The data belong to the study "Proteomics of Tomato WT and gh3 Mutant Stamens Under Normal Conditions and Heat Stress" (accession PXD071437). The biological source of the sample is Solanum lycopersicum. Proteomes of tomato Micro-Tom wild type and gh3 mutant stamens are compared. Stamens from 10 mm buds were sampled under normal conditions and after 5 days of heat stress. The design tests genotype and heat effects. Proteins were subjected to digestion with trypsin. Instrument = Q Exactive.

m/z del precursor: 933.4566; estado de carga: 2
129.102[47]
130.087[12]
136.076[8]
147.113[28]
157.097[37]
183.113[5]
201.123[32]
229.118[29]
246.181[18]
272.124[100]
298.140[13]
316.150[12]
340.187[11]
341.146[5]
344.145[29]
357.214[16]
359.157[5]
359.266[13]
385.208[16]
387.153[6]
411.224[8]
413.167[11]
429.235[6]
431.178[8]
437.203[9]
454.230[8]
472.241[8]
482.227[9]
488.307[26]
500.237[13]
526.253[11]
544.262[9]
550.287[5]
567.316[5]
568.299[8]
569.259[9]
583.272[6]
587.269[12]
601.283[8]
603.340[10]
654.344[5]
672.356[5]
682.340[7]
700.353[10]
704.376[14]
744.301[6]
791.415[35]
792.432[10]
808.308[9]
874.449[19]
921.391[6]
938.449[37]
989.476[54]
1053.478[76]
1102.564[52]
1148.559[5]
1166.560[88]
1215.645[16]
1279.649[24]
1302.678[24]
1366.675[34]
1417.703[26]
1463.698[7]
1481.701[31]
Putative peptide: GVDLDSLLDM[+15.9949]STDELVK (confidence 0.99)
Modifications: oxidation on M10; Calculated monoisotopic mass: 1864.8976 Da; Mass error: +0.6 ppm; Matched intensity: 87%; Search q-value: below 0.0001; Species: Solanum lycopersicum; Precursor neutral mass: 1864.899 Da
Marked peaks: [(129.102, "a2"), (130.087, "y1-17"), (147.113, "y1"), (157.097, "b2"), (183.113, "internal SL-18"), (201.123, "internal SL"), (229.118, "internal DL"), (246.181, "y2"), (272.124, "b3"), (298.140, "internal LDS-18"), (316.150, "internal LDS"), (344.145, "internal DLD"), (357.214, "a4"), (359.266, "y3"), (385.208, "b4"), (429.235, "internal LDSL"), (431.178, "internal DLDS"), (472.241, "a5"), (482.227, "b5-18"), (488.307, "y4"), (500.237, "b5"), (569.259, "b6-18"), (587.269, "b6"), (603.340, "y5"), (672.356, "a7"), (682.340, "b7-18"), (700.353, "b7"), (704.376, "y6"), (791.415, "y7"), (874.449, "y8-64"), (938.449, "y8"), (989.476, "y9-64"), (1053.478, "y9"), (1102.564, "y10-64"), (1148.559, "y10-18"), (1166.560, "y10"), (1215.645, "y11-64"), (1279.649, "y11"), (1302.678, "y12-64"), (1366.675, "y12"), (1417.703, "y13-64"), (1463.698, "y13-18"), (1481.701, "y13")]